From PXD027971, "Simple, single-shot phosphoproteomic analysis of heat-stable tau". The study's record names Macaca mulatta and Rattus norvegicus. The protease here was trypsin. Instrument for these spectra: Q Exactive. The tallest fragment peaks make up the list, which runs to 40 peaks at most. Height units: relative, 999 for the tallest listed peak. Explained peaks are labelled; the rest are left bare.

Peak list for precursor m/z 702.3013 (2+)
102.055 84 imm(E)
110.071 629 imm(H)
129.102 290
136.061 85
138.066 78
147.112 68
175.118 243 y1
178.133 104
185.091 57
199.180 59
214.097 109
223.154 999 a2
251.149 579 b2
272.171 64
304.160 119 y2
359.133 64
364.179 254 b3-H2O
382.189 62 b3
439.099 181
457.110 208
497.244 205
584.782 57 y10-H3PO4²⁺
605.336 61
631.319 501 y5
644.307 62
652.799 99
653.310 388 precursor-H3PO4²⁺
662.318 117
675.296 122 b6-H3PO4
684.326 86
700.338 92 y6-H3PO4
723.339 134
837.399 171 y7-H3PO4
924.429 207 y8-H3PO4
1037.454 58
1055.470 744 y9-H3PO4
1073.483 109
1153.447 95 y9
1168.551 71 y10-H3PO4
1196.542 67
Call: HIMSHS(+79.97)PMVER, high
Modifications: phosphorylation on S6 | Theoretical neutral mass: 1402.5887 Da | Mass error: -0.5 ppm | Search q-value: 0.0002 | Residues whose order the peaks leave open: H1-I2, S4-S6, P7-V9